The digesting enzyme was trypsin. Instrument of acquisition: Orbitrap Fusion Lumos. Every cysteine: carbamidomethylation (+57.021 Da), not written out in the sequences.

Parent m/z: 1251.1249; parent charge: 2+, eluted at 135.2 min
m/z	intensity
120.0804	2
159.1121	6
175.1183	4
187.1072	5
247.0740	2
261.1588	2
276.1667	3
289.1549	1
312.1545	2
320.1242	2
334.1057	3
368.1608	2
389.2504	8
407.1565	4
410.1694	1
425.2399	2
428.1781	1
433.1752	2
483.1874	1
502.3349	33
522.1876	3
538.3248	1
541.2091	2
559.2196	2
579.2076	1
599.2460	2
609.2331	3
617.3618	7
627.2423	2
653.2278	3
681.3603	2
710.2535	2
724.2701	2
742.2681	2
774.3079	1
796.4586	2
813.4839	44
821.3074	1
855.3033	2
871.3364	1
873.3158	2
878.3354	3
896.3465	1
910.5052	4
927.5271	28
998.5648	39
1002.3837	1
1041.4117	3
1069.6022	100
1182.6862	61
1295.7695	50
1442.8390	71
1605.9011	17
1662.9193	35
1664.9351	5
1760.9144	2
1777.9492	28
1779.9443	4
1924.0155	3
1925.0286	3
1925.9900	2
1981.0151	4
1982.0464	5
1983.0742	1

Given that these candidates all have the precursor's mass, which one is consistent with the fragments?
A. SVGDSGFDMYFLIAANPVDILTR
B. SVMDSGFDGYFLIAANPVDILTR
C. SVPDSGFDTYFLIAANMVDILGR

Choose B, SVMDSGFDGYFLIAANPVDILTR.

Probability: 99%
Identified fragments: 120.0804 -> immonium F; 159.1121 -> a(2); 175.1183 -> y(1); 187.1072 -> b(2); 247.0740 -> internal MD; 261.1588 -> internal FL; 276.1667 -> y(2); 312.1545 -> internal PVD; 320.1242 -> internal GFD; 334.1057 -> internal MDS; 368.1608 -> internal GYF; 389.2504 -> y(3); 407.1565 -> internal DSGF; 425.2399 -> internal PVDI; 433.1752 -> b(4); 483.1874 -> internal FDGY; 502.3349 -> y(4); 538.3248 -> internal PVDIL; 559.2196 -> b(6)-H2O; 617.3618 -> y(5); 796.4586 -> y(7)-NH3; 813.4839 -> y(7); 821.3074 -> b(8)-H2O; 878.3354 -> b(9)-H2O; 896.3465 -> b(9); 910.5052 -> y(8)-NH3; 927.5271 -> y(8); 998.5648 -> y(9); 1069.6022 -> y(10); 1182.6862 -> y(11); 1295.7695 -> y(12); 1442.8390 -> y(13); 1605.9011 -> y(14); 1662.9193 -> y(15); 1760.9144 -> y(16)-NH3; 1777.9492 -> y(16); 1925.0286 -> y(17); 1982.0464 -> y(18)